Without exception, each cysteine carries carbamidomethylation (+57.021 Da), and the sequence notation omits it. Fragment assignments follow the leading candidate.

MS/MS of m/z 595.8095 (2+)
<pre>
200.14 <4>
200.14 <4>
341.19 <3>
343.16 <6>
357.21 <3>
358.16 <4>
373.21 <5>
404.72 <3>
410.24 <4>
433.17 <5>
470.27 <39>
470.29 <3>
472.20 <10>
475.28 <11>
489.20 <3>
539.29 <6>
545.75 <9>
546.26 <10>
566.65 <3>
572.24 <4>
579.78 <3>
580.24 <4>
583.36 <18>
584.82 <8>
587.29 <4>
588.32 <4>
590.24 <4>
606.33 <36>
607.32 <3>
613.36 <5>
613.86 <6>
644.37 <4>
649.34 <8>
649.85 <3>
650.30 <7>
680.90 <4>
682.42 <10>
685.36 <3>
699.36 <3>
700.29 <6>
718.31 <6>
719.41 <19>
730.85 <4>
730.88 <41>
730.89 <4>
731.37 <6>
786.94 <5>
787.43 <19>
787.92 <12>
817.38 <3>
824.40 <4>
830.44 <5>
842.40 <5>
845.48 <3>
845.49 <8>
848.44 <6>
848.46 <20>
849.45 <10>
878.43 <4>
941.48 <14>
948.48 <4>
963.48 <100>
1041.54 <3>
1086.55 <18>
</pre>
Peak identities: 475.28 = y4, 606.33 = y5, 719.41 = y6, 848.46 = y7, 963.48 = y8, 343.16 = b3, 472.20 = b4, 817.38 = b7, 357.21 = y3-NH3, 830.44 = y7-H2O, 200.14 = a2, 587.29 = precursor-NH3++, 358.16 = internal IDE, 489.20 = internal DEIM
Best match: NIDEIMTQVK
Confidence: 0.99
Modified residues: none
Theoretical neutral mass: 1189.6013 Da
Cleavages seen: 6 of 9
Organism: Candidatus Lokiarchaeum
Stretches of unproven order: N1-I2, Q8-K10

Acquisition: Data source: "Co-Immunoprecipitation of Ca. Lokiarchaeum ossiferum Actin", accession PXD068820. The sample was taken from Candidatus Lokiarchaeum ossiferum. The proteins had been digested by trypsin. Spectra were acquired on timsTOF HT.